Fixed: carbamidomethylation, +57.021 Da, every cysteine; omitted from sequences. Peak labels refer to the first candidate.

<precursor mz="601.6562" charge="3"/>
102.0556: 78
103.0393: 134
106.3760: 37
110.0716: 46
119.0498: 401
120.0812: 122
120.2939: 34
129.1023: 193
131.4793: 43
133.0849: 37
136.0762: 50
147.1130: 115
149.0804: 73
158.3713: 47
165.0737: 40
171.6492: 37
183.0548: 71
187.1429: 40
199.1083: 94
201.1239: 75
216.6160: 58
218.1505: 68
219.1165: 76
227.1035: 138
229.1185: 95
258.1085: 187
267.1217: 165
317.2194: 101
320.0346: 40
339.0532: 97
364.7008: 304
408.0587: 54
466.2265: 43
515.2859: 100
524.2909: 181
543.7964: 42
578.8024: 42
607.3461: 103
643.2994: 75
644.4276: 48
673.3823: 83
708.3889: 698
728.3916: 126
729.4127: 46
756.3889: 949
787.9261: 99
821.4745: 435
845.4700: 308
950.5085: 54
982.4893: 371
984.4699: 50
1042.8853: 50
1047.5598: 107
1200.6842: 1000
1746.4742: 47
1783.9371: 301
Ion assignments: 147.1130 y1 | 607.3461 y5 | 708.3889 y6 | 821.4745 y7 | 950.5085 y8 | 1047.5598 y9 | 524.2909 y9(2+) | 787.9261 y13(2+) | 229.1185 b2 | 643.2994 b5 | 756.3889 b6 | 982.4893 b8 | 129.1023 y1-H2O | 515.2859 y9-H2O(2+) | 201.1239 a2 | 728.3916 a6 | 199.1083 internal PE-CO | 227.1035 internal PE | 102.0556 Imm-E | 120.0812 Imm-F
Rank 1: VEERELPELTAEFIK (prob. 99%)
PTMs: none; Share of listed intensity explained: 49%; Cleavages seen: 8 of 14; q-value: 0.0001; Source protein: Trigger factor (tig, P0A851); Position in protein: 240-254; Stretches of unproven order: V1-E2, E3-E5, A11-I14

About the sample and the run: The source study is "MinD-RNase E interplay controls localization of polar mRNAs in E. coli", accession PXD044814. The specimen is from Escherichia coli. Sample details: strain: chi1488 (minicell-producing); material: minicells (cell poles); extract: anti-GFP pull-down of MS2-GFP-bound RNA, on-bead tryptic digest. Protease for the digest: trypsin. Tandem mass spectra were obtained on Q Exactive Plus. Charge deconvolution was applied to those fragments whose charge was readable.